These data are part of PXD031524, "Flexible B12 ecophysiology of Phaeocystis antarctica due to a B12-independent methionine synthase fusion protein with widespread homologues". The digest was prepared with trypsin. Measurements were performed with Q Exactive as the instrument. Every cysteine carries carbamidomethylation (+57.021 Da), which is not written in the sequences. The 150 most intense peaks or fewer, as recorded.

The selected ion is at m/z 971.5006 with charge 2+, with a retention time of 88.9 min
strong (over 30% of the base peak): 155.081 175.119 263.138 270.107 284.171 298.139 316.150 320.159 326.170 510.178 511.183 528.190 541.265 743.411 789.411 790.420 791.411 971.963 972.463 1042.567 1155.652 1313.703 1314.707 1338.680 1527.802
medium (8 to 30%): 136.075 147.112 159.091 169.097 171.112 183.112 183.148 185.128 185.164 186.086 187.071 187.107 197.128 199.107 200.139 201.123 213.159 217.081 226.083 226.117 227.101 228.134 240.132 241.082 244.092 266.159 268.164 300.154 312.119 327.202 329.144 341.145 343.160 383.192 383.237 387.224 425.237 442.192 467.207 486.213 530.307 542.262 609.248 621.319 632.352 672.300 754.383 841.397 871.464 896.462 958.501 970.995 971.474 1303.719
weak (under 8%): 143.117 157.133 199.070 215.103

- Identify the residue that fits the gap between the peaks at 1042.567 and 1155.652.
  The interval measures 113.085 and matches leucine or isoleucine (L/I), residue mass 113.084.

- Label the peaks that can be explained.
  147.112: y1+ +K
284.171: y2+ +H
383.237: y3+ +V
530.307: y4+ +F
743.411: y7+ +GGV
1042.567: y10+ +GEI
1155.652: y11+ +L
201.123: b2+ +VT
316.150: b3+ +D
266.159: y2-H2O+
183.112: b2-H2O+
298.139: b3-H2O+
228.134: internal IGG
300.154: internal ELG
327.202: internal IGGV
329.144: internal DVN
343.160: internal VNE

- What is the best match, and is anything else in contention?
  VTDVNEELGEIGGVFVHK [0.99]

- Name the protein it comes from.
  Uncharacterized protein (PANT1444_LOCUS10839, A0A7S0EMT2), residues 281 to 298.

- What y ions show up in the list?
  y1, y2, y3, y4, y7, y10 and y11.

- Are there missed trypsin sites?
  No, none.

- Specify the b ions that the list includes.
  b2 and b3.